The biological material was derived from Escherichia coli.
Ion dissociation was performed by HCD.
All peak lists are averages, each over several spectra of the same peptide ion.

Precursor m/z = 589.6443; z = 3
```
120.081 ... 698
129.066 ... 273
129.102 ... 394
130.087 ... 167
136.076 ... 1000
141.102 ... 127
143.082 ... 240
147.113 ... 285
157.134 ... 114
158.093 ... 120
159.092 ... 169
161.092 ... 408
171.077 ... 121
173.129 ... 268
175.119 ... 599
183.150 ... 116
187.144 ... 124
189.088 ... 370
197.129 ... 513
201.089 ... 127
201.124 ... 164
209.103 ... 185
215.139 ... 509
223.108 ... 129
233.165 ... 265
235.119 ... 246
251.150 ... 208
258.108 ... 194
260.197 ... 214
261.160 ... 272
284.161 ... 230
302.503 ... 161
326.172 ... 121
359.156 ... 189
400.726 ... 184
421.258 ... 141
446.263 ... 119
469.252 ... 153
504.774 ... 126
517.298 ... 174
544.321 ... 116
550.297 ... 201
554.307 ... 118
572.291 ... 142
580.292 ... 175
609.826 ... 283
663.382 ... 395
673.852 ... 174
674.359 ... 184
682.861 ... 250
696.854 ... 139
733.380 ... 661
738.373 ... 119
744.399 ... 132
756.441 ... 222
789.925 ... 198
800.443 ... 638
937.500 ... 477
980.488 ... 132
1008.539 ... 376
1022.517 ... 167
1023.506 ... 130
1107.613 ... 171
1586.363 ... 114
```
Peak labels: y1 +R at 175.119; y3 +FV at 421.258; y4 +E at 550.297; y5 +L at 663.382; y6 +H at 800.443; y6++ at 400.726; y7 +H at 937.500; y7++ at 469.252; y8 +A at 1008.539; y8++ at 504.774; y9 +V at 1107.613; y9++ at 554.307; y11++ +EQ at 682.861; y12++ +T at 733.380; y13++ +L at 789.925; b2 +TS at 189.088; y1-NH3 at 158.093; y10-NH3++ at 609.826; b2-H2O at 171.077; b3-H2O at 284.161; b13-H2O++ at 738.373; a2 at 161.092; internal SL-CO at 173.129; internal LT-CO at 187.144; internal LT-H2O at 197.129; internal SL at 201.124; internal AH at 209.103; internal LT at 215.139; internal HL at 251.150; internal EQ at 258.108; internal TEQ at 359.156; imm. F at 120.081
Best candidate: TSLTEQVAHHLEFVR
Conf.: 99%
PTMs: none | Molecular formula: C78H123N23O24 | Calculated mass: 1765.9111 Da | Protein's organism: Escherichia coli | Order not shown by the fragments: T1-S2, E5-Q6, F13-V14